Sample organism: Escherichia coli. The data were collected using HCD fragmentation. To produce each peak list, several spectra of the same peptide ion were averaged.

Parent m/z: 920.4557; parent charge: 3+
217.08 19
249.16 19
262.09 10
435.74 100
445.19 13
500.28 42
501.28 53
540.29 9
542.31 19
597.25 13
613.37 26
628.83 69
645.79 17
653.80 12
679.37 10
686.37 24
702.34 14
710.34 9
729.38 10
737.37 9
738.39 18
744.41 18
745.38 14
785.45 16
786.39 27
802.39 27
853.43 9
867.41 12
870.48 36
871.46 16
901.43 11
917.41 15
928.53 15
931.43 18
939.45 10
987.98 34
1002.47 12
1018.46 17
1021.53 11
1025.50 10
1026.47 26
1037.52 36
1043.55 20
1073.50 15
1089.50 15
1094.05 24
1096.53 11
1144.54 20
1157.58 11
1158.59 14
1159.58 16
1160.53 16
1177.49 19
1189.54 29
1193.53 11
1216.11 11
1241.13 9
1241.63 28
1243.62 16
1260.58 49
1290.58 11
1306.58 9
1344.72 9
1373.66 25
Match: NM[Oxidation]ITGAAQMDGAIL[Methyl]VVAATDGPMPQTR
Reliability: likely, 75%
Other contenders: NMITGAAQM[Oxidation]DGAIL[Methyl]VVAATDGPMPQTR, unlikely, 10%
Fragment matches (top candidate):
b2	262.09
y4	501.28
b6-CH4SO	540.29
y6	729.38
y7	786.39
y8	901.43
b9-NH3	917.41
y9	1002.47
y10	1073.50
y11	1144.54
b12	1177.49
y25-NH3^2+	1241.13
y12	1243.62
b13	1290.58